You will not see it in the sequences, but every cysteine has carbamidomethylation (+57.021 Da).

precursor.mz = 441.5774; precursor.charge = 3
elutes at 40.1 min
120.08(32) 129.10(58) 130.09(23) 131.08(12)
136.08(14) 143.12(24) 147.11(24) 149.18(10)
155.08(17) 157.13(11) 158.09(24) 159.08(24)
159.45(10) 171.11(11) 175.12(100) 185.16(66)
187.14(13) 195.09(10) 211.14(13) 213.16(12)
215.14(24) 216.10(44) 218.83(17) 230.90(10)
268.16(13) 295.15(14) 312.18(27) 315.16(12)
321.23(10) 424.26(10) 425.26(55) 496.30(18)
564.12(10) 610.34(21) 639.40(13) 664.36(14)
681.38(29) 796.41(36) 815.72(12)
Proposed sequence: VLTGGVDANALHR
Certainty: 99%
PTMs: none; Formula: C56H95N19O18; Precursor mass error: +0.1 ppm; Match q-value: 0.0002; Protein: Transcription termination factor Rho (rho, B4F1V5); Position in protein: 284-296; Organism: Proteus mirabilis; Neutral mass: 1321.710 Da; Stretches of unproven order: V1-L2, T3-V6, A10-L11
Marked peaks:
  175.12 y1
  185.16 a2
  216.10 int(TGG)
  796.41 y7
  681.38 y6
  312.18 y2
  159.08 int(TG)
  158.09 y1-NH3
  215.14 int(LT)
  610.34 y5
  496.30 y4
  295.15 y2-NH3
  187.14 int(LT-CO)
  315.16 int(TGGV)
  131.08 int(TG-CO)
  213.16 b2

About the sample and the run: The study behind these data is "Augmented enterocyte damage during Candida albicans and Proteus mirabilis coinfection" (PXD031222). Organisms in this study: Candida albicans and Proteus mirabilis HI4320. Recorded for this sample: strain: HI4320; medium: KBM cell culture medium; treatment: none (unconditioned medium); time: 5 h. The peptides result from digestion with trypsin. MS instrument: Q Exactive HF.